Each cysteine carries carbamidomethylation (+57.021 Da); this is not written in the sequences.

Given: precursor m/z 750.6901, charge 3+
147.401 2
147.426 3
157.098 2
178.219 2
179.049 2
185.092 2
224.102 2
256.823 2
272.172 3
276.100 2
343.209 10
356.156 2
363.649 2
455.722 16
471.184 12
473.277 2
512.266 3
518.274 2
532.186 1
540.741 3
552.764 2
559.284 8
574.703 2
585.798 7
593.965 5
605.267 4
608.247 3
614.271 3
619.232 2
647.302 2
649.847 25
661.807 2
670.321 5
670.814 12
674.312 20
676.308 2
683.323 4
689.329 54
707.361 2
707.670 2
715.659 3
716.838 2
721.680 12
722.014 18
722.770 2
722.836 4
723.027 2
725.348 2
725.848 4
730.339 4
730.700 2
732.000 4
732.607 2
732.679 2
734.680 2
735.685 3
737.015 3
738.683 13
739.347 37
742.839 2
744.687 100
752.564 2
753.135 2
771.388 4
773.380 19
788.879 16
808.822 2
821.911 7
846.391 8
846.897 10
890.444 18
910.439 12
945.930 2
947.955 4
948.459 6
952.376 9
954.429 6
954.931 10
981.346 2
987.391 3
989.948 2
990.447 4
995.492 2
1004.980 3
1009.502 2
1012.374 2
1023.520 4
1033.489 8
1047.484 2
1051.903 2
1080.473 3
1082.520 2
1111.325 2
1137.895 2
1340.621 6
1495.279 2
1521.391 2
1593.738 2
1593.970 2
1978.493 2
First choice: SPGNDHTQDKFLHVDSEAPR
ID confidence: 99%
Modifications: none; Monoisotopic mass: 2249.0461 Da; Intensity explained: 81%; Bonds covered: 17 of 19; Observed mass: 2249.048 Da; Order not fixed by the main ion series: S16-E17, P19-R20
Peak annotations:
272.172  y2
343.209  y3
559.284  y5
674.312  y6
773.380  y7
910.439  y8
455.722  y8^2+
1023.520  y9
512.266  y9^2+
585.798  y10^2+
649.847  y11^2+
707.361  y12^2+
771.388  y13^2+
821.911  y14^2+
890.444  y15^2+
947.955  y16^2+
1004.980  y17^2+
670.321  y17^3+
1033.489  y18^2+
689.329  y18^3+
721.680  y19^3+
185.092  b2
356.156  b4
471.184  b5
608.247  b6
952.376  b9
1080.473  b10
540.741  b10^2+
614.271  b11^2+
1340.621  b12
670.814  b12^2+
739.347  b13^2+
788.879  b14^2+
846.391  b15^2+
954.429  b17^2+
989.948  b18^2+
224.102  b3-H2O
605.267  b11-H2O^2+
661.807  b12-H2O^2+
730.339  b13-H2O^2+
157.098  a2
744.687  parent-H2O^3+
722.014  y19^3+ 13C
846.897  b15^2+ 13C
948.459  y16^2+ 13C
954.931  b17^2+ 13C
990.447  b18^2+ 13C

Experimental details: The sample: run type: standard. Tandem mass spectra were obtained by HCD. Sample: chemically synthesised peptides.